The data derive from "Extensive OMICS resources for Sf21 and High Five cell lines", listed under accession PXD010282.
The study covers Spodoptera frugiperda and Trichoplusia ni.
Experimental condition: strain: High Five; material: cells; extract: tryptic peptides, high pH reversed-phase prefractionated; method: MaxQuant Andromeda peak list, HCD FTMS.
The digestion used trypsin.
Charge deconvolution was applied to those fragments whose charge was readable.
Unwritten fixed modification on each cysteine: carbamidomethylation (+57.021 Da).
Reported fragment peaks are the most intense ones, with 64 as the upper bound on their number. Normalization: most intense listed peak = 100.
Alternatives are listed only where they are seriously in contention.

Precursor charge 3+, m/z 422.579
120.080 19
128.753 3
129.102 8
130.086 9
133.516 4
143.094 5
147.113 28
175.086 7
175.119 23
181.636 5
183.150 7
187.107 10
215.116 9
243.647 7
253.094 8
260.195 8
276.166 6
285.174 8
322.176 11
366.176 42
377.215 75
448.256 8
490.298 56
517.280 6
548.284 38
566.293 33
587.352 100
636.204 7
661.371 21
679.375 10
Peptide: LDHISLPLTTR [0.60]; LDHLSLPLTTR [0.40]
I/L variants: identical fragment masses.
Neutral mass: 1264.715 Da
Annotated peaks (first sequence): 175.12 (y1+), 253.09 (DH internal), 276.17 (y2+), 285.17 (y5-H2O++), 366.18 (b3+), 377.22 (y3+), 490.30 (y4+), 548.28 (b5-H2O+), 566.29 (b5+), 587.35 (y5+), 661.37 (b6-H2O+), 679.38 (b6+)